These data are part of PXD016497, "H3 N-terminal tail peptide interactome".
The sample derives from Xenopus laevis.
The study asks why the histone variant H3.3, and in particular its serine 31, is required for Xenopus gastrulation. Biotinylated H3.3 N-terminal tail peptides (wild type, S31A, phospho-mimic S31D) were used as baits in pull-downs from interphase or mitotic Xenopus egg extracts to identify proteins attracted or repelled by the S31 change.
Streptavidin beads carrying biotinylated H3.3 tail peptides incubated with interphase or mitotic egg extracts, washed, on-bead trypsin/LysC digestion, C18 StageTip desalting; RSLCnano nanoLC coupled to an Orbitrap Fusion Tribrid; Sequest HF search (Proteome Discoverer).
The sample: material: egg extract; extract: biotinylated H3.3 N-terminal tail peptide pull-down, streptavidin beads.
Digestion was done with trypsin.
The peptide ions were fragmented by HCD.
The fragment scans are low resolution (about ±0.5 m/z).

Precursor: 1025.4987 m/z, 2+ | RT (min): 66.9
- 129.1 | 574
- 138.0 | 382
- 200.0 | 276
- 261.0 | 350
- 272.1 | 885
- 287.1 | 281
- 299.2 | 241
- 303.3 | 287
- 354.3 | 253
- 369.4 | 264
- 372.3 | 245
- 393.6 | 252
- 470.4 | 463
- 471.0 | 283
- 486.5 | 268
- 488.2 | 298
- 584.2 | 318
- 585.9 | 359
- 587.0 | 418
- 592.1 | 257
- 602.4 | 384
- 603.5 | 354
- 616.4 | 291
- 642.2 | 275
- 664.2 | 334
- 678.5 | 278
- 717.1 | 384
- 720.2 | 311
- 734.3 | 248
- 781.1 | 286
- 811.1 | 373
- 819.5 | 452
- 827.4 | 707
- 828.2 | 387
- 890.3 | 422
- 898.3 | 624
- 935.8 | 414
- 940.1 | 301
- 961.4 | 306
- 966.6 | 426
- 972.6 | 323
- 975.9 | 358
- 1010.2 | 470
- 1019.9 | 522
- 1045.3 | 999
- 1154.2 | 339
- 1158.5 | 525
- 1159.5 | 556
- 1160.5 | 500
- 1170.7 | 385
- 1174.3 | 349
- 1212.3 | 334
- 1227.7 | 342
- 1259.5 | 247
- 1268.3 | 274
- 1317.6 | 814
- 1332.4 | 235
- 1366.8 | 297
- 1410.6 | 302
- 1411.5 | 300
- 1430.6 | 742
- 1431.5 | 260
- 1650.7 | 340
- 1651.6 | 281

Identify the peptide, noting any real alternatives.
SALQGYNGTIFAYGQTSSGK
Assignment confidence: 99%
Also possible: none close

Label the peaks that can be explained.
664.2 [y7], 827.4 [y8], 898.3 [y9], 1045.3 [y10], 1158.5 [y11], 1259.5 [y12], 1430.6 [y14], 1650.7 [y16], 890.3 [y17(2+)], 272.1 [b3], 734.3 [b7], 129.1 [y1-H2O], 372.3 [a4], 828.2 [y8 isotope], 1431.5 [y14 isotope], 1651.6 [y16 isotope]